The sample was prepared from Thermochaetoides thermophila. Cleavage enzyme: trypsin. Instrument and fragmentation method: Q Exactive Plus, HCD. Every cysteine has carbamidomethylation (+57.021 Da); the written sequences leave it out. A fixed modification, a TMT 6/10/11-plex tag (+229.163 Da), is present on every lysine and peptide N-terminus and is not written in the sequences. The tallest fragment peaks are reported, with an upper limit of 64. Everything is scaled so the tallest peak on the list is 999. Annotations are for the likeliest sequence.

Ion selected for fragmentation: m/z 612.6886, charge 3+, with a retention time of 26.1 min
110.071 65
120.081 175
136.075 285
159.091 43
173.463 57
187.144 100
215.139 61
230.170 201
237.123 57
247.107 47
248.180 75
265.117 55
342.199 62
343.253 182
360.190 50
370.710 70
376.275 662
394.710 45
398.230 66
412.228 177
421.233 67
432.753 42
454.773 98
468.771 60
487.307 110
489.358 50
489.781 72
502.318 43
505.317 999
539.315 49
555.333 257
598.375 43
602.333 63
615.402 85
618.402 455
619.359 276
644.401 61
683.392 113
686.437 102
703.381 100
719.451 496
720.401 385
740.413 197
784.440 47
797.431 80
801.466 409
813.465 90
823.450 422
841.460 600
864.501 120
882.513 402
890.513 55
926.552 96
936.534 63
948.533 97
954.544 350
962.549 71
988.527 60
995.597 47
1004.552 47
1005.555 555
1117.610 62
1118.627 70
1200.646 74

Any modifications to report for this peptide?
No reportable modification.

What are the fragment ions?
376.275 = y1 +K; 505.317 = y2 +E; 618.402 = y3 +L; 719.451 = y4 +T; 882.513 = y5 +Y; 995.597 = y6 +I; 343.253 = b1 +L; 555.333 = b3 +PD; 683.392 = b4 +Q; 740.413 = b5 +G; 841.460 = b6 +T; 954.544 = b7 +I; 1117.610 = b8 +Y; 487.307 = y2-18; 864.501 = y5-18; 432.753 = y5-18^2; 823.450 = b6-18; 936.534 = b7-18; 1200.646 = b9-18; 813.465 = a6; 926.552 = a7; 187.144 = int TI-28; 215.139 = int TI; 237.123 = int YT-28; 247.107 = int YT-18; 265.117 = int YT; 136.075 = immonium Y; 230.170 = tag ion

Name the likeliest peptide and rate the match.
LPDQGTIYTLEK
How sure: 0.99

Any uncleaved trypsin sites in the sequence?
None were missed.

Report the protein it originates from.
Phosphatase PP2A regulatory subunit A/Splicing factor 3B subunit 1-like HEAT repeat domain-containing protein (CTHT_0026380, G0S6I9, Chaetomium thermophilum), residues 541 to 552.

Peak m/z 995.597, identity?
That peak, m/z 995.597, is y6: the last 6 residues (IYTLEK), charge 1+.